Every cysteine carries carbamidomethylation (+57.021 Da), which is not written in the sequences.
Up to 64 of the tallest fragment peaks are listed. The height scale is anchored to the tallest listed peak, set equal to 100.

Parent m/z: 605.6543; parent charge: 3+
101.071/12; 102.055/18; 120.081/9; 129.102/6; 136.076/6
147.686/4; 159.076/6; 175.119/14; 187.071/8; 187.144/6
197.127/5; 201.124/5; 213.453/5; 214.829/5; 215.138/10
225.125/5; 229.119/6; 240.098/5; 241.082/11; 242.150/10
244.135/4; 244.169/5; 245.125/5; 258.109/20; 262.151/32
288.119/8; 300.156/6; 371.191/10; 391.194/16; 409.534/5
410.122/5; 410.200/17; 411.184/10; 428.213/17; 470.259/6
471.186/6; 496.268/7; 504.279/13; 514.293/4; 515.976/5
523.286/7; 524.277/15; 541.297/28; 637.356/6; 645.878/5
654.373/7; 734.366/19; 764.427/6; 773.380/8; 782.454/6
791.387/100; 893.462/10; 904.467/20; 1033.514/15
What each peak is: y(1) +R at 175.119; y(2) +S at 262.151; y(3) +E at 391.194; y(4) +L at 504.279; y(6) +ET at 734.366; y(7) +G at 791.387; y(8) +L at 904.467; y(9) +E at 1033.514; b(4) at 428.213; b(5) +I at 541.297; y(2)-NH3 at 245.125; y(7)-H2O at 773.380; b(4)-H2O at 410.200; b(4)-NH3 at 411.184; b(5)-H2O at 523.286; b(6)-NH3 at 637.356; b(7)-H2O at 764.427; a(1) at 101.071; internal GE-CO at 159.076; internal GE at 187.071; internal TL-CO at 187.144; internal TL-H2O at 197.127; internal LD-CO at 201.124; internal TL at 215.138; internal LD at 229.119; internal QE-H2O at 240.098; internal LQ at 242.150; internal QE at 258.109; internal GET at 288.119; internal ALD at 300.156; internal LQE at 371.191; internal DILQ at 470.259; immonium E at 102.055
First choice: QALDILQELGETLESR
Conf.: 0.98
Not ruled out: -
Mods: none
Chemical formula: C77H131N21O29
Calculated mass: 1813.9422 Da
Mass error: -0.6 ppm
Share of listed intensity explained: 78%
Source protein: Uncharacterized protein (DPMN_109812, A0A9D4KBR0)
Position in protein: 237-252
Observed mass: 1813.941 Da
Residues the ladder does not order: Q1-D4, L6-Q7, E11-T12

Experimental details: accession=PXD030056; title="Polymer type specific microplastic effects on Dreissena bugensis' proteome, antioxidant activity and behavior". Organism of origin: Dreissena rostriformis bugensis. Sample conditions: material: digestive gland. Peptides were generated by digestion with trypsin. Mass spectrometer: Q Exactive HF-X.